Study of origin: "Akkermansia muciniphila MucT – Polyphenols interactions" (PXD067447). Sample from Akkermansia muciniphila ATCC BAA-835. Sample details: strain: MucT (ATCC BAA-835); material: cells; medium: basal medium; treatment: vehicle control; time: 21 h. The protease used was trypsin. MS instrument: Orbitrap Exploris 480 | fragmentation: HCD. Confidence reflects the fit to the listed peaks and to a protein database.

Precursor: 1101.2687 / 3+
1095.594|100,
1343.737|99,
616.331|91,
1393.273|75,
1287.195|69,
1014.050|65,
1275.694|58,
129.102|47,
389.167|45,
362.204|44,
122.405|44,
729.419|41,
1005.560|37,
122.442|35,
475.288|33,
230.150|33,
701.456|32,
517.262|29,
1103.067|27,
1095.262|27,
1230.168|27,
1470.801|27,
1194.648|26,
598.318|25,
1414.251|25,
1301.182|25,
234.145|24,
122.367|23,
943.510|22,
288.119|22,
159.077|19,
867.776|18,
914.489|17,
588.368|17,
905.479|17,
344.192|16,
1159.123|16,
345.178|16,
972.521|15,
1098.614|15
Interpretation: SAETKVINAAISKLNSAGRDPGAAYDLLIQSK 99%
Mods: none; Chemical formula: C143H241N41O48; Bond coverage: 16 of 31; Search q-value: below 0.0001; From protein: Uncharacterized protein (Amuc_1910, B2UNK8); Residues: 45-76; Organism: Akkermansia muciniphila; Order not fixed by the main ion series: S1-A2, S12-D20, P21-D26, S31-K32
Assigned peaks:
1095.59,parent-NH3+++
1343.74,y26++
616.33,b6
1393.27,y27++
1287.20,y25++
1014.05,b20++
1275.69,y12
129.10,y1-H2O
389.17,b4
362.20,y3
729.42,b7
1005.56,y29+++
475.29,y4
230.15,int(TK)
701.46,y6
517.26,b5
1095.26,parent-H2O+++
1230.17,y24++
1470.80,b29++
1194.65,y23++
598.32,b6-H2O
1414.25,b28++
234.15,y2
288.12,b3
159.08,b2
914.49,b9
588.37,y5
344.19,y3-H2O
1159.12,y22++
345.18,y3-NH3
1098.61,b11